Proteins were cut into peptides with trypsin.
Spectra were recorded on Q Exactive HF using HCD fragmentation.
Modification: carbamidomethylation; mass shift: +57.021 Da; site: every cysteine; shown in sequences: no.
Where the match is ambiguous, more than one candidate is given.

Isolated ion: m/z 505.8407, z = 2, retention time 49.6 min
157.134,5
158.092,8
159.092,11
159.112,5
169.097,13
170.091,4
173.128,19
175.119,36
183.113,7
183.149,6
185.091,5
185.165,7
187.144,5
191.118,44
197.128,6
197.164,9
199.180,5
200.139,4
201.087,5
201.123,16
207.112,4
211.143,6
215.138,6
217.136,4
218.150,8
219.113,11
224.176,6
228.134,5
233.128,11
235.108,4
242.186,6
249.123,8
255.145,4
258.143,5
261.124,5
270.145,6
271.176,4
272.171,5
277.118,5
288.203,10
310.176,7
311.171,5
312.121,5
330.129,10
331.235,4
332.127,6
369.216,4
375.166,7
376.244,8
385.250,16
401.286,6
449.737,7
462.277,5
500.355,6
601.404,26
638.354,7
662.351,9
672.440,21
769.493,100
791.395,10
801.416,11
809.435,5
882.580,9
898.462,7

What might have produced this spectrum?
KLPASILLR (prob. 0.99)

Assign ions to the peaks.
158.092  y1-17
169.097  internal-PA
173.128  internal-SI-28
175.119  y1
183.113  internal-SI-18
183.149  internal-LP-28
197.128  b4-17^2+
201.123  internal-SI
211.143  internal-LP
224.176  b2-18
242.186  b2
271.176  y2-17
288.203  y2
369.216  internal-LPAS
376.244  y7-18^2+
385.250  y7^2+
401.286  y3
601.404  y5
672.440  y6
769.493  y7
882.580  y8